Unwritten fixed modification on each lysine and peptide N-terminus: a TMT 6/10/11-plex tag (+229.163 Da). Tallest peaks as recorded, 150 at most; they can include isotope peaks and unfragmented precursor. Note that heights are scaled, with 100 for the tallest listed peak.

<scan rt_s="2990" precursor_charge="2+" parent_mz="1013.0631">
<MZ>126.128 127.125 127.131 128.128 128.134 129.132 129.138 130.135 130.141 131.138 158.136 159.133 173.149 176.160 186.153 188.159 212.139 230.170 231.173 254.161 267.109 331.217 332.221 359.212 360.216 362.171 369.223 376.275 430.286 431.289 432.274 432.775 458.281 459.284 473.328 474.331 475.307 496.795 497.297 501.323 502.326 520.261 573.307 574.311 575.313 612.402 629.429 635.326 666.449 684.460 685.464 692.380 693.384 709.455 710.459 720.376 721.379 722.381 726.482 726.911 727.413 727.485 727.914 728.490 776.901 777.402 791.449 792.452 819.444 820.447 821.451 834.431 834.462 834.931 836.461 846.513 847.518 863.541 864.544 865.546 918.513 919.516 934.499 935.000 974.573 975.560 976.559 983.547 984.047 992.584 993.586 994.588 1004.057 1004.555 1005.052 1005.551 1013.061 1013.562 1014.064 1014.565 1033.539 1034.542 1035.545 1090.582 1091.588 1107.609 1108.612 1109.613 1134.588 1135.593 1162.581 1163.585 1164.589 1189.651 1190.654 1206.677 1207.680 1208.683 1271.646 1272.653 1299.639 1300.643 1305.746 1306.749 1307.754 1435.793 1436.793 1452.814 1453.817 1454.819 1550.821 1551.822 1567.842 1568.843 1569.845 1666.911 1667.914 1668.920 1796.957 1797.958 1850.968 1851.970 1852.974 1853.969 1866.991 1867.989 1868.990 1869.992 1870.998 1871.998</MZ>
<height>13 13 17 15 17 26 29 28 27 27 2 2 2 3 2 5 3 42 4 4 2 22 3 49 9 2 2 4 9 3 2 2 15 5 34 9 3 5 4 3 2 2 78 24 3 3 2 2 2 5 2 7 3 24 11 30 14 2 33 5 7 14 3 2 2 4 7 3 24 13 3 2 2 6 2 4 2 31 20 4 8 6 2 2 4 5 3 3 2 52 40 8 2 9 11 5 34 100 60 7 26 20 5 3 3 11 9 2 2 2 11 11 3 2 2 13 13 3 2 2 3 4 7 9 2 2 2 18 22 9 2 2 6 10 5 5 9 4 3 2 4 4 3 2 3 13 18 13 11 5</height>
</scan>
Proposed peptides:
#1 EVDFVVDEHPRPK, probability 0.99
PTMs: only the fixed ones; Chemical formula: C86[13C]8H147N21[15N]2O26; Mass error: +1.0 ppm; Intensity explained: 80%; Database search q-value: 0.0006; Organism: Drosophila melanogaster; Order not fixed by the main ion series: none
Matched peaks: reporter 126.128, reporter 127.125, reporter 127.131, reporter 128.128, reporter 128.134, reporter 129.132, reporter 129.138, reporter 130.135, reporter 130.141, reporter 131.138, whole tag 230.170, whole tag isotope 231.173, internal PR 254.161, internal EH 267.109, a1 331.217, a1 isotope 332.221, b1 359.212, b1 isotope 360.216, internal VDF 362.171, y1 376.275, a2 430.286, a2 isotope 431.289, b2 458.281, b2 isotope 459.284, y2 473.328, y2 isotope 474.331, y6^2 496.795, y6^2 isotope 497.297, internal EHPR 520.261, b3 573.307, b3 isotope 574.311, b3 2nd isotope 575.313, y3-NH3 612.402, y3 629.429, a4 692.380, a4 isotope 693.384, y4-NH3 709.455, y4-NH3 isotope 710.459, b4 720.376, b4 isotope 721.379, b4 2nd isotope 722.381, y4 726.482, y10^2 726.911, y10^2 isotope 727.413, y4 isotope 727.485, y10^2 2nd isotope 727.914, y4 2nd isotope 728.490, b11^2 776.901, a5 791.449, a5 isotope 792.452, b5 819.444, b5 isotope 820.447, b5 2nd isotope 821.451, y5-NH3 846.513, y5-NH3 isotope 847.518, y5 863.541, y5 isotope 864.544, y5 2nd isotope 865.546, b6 918.513, b6 isotope 919.516, y6-H2O 974.573, y6-NH3 975.560, y6-NH3 isotope 976.559, y6 992.584, y6 isotope 993.586, y6 2nd isotope 994.588, precursor-H2O^2 1004.057, precursor-NH3^2 1004.555, precursor-NH3^2 isotope 1005.052, a7 1005.551, precursor^2 1013.061, b7 1033.539, b7 isotope 1034.542, b7 2nd isotope 1035.545, y7-NH3 1090.582, y7-NH3 isotope 1091.588, y7 1107.609, y7 isotope 1108.612, y7 2nd isotope 1109.613, a8 1134.588, a8 isotope 1135.593, b8 1162.581, b8 isotope 1163.585, b8 2nd isotope 1164.589, y8-NH3 1189.651, y8-NH3 isotope 1190.654, y8 1206.677, y8 isotope 1207.680, y8 2nd isotope 1208.683, a9 1271.646, a9 isotope 1272.653, b9 1299.639, b9 isotope 1300.643, y9 1305.746, y9 isotope 1306.749, y9 2nd isotope 1307.754, y10-NH3 1435.793, y10-NH3 isotope 1436.793, y10 1452.814, y10 isotope 1453.817, y10 2nd isotope 1454.819, y11-NH3 1550.821, y11-NH3 isotope 1551.822, y11 1567.842, y11 isotope 1568.843, y11 2nd isotope 1569.845, y12 1666.911, y12 isotope 1667.914, y12 2nd isotope 1668.920

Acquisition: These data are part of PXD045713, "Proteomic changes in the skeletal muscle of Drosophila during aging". Derived from Drosophila melanogaster. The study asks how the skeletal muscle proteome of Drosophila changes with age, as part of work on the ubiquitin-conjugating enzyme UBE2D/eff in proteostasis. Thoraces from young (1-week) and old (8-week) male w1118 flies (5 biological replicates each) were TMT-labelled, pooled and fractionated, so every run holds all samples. Sample conditions: run type: fraction series; strain: w1118; material: thorax (skeletal muscle), male; mixed conditions: age 1 week and 8 weeks; fraction: 7. Protein digestion was performed with trypsin. Instrument and fragmentation method: Orbitrap Fusion, HCD.